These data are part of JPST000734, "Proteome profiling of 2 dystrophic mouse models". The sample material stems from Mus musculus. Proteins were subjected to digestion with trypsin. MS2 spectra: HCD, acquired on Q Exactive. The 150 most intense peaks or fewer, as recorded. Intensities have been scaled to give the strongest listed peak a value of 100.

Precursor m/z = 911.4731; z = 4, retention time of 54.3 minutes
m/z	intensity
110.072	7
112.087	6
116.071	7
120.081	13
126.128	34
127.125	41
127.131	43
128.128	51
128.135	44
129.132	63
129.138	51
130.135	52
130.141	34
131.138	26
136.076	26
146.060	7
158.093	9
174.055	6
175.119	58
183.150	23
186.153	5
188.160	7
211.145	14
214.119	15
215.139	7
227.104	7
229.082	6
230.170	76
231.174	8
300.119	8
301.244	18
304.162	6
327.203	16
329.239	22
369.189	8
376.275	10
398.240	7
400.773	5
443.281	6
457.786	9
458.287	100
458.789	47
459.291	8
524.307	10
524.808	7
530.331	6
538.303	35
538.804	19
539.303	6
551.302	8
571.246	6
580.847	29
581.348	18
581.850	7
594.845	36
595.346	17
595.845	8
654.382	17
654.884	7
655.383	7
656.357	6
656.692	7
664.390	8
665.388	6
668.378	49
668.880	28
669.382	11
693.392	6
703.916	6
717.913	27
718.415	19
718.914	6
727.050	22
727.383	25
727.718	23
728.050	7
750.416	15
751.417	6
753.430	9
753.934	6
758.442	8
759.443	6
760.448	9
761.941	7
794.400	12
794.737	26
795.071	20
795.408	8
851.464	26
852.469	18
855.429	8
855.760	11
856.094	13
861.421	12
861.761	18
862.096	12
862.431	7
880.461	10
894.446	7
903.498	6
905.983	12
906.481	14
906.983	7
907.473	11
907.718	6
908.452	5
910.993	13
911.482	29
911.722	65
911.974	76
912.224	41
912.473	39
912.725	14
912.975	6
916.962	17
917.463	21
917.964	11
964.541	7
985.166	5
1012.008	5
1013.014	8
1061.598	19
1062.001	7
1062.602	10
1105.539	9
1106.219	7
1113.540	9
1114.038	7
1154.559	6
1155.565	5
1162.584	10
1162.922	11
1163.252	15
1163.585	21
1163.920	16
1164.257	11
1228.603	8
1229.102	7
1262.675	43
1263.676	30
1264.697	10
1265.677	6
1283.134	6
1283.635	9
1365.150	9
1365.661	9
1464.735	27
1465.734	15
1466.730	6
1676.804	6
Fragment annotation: 458.29 = b4(2+); 230.17 = cleaved tag; 129.13 = reporter ion; 175.12 = y1; 130.14 = reporter ion; 128.13 = reporter ion; 129.14 = reporter ion; 668.38 = b7(2+); 458.79 = b4(2+) iso1; 128.14 = reporter ion; 127.13 = reporter ion; 1262.68 = y12; 127.13 = reporter ion; 594.85 = b6(2+); 538.30 = b5(2+); 126.13 = reporter ion; 130.14 = reporter ion; 1263.68 = y12 iso1; 668.88 = b7(2+) iso1; 1464.74 = y14; 717.91 = b8(2+); 851.46 = y7; 131.14 = reporter ion; 794.74 = b16(3+) iso1; 136.08 = imm(Y); 727.38 = b14(3+) iso1; 183.15 = internal PI-CO; 727.72 = b14(3+) iso2; 727.05 = b14(3+); 329.24 = b1; 917.46 = y17(2+) iso1; 795.07 = b16(3+) iso2; 538.80 = b5(2+) iso1; 718.42 = b8(2+) iso1; 1061.60 = y9; 301.24 = a1; 861.76 = b19(3+) iso1; 852.47 = y7 iso1; 916.96 = y17(2+); 595.35 = b6(2+) iso1; 1465.73 = y14 iso1; 750.42 = y6; 211.15 = internal PI; 906.48 = b11(2+) iso1; 120.08 = imm(F); 861.42 = b19(3+); 794.40 = b16(3+); 905.98 = b11(2+); 862.10 = b19(3+) iso2; 669.38 = b7(2+) iso2; 917.96 = y17(2+) iso2; 1062.60 = y9 iso1; 753.43 = b9(2+); 1105.54 = y27(3+); 158.09 = y1-NH3; 369.19 = internal DRP; 300.12 = internal PDS; 231.17 = cleaved tag iso1; 795.41 = b16(3+) iso3; 459.29 = b4(2+) iso2; 595.85 = b6(2+) iso2; 728.05 = b14(3+) iso3; 656.69 = b12(3+) iso1; 862.43 = b19(3+) iso3; 964.54 = y8; 215.14 = internal IT; 906.98 = b11(2+) iso2; 443.28 = b2; 693.39 = y5; 753.93 = b9(2+) iso1; 112.09 = imm(R-NH3); 530.33 = y4; 1466.73 = y14 iso2; 1676.80 = y16; 718.91 = b8(2+) iso2; 539.30 = b5(2+) iso2; 751.42 = y6 iso1; 1154.56 = y21(2+); 656.36 = b12(3+); 304.16 = y2; 908.45 = y17-NH3(2+); 400.77 = b3(2+)
Best candidate: (tmt)-VNK(tmt)DC(cam)IFVAW(kyn)DRPDSDGGSPITGYLIER [0.85]; alternatively something else [0.15]
Precursor error: +2.2 ppm
Bond coverage: 21 of 27
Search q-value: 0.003
Species: Mus musculus
Precursor neutral mass: 3641.863 Da